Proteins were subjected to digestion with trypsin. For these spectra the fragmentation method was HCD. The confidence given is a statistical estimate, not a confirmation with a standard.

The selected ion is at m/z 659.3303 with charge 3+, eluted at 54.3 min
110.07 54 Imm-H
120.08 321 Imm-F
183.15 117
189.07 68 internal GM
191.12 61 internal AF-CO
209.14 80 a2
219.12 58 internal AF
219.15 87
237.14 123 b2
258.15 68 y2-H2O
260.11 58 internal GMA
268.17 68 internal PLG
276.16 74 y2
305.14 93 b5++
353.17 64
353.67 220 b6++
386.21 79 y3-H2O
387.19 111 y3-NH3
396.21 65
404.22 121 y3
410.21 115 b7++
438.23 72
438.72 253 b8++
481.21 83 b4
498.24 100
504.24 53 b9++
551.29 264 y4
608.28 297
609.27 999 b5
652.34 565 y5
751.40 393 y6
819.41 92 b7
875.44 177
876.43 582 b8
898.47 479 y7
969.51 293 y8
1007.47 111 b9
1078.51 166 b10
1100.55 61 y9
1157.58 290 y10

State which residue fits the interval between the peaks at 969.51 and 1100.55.
The gap is 131.04, which matches methionine (M), residue mass 131.04.

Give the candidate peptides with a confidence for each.
HVQ(+0.98)DQPLGMAFVTFQEK (good)